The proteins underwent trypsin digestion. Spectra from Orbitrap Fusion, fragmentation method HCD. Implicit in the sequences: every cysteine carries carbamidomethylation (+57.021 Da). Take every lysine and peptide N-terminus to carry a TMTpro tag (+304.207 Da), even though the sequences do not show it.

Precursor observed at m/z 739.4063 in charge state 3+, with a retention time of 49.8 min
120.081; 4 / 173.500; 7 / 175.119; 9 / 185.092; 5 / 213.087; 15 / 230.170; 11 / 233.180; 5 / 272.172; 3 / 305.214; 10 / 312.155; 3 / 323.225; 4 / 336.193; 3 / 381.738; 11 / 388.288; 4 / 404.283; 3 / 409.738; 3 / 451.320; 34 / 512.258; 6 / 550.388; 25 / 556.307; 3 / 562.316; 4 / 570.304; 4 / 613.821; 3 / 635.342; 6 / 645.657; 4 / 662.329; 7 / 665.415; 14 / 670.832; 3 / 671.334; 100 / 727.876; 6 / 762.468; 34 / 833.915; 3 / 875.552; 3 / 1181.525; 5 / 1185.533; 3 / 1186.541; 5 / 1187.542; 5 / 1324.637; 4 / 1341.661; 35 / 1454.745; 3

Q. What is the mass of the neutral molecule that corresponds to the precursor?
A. Evaluating 3 × (m/z − 1.00728) gives 2215.197 Da.

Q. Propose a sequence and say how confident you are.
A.
1. VREESSFSDIPDVK 0.99

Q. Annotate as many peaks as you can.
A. 120.081 = immonium F | 185.092 = int(PD-CO) | 213.087 = int(PD) | 305.214 = whole tag | 312.155 = int(PDV) | 381.738 = y4++ | 404.283 = b1+ | 409.738 = b4++ | 451.320 = y1+ | 550.388 = y2+ | 570.304 = b7++ | 613.821 = b8++ | 662.329 = b9-H2O++ | 665.415 = y3+ | 671.334 = b9++ | 727.876 = b10++ | 762.468 = y4+ | 833.915 = b12++ | 875.552 = y5+ | 1324.637 = b9-NH3+ | 1341.661 = b9+ | 1454.745 = b10+

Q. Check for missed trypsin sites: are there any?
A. Missed cleavage count: 1; located after R2.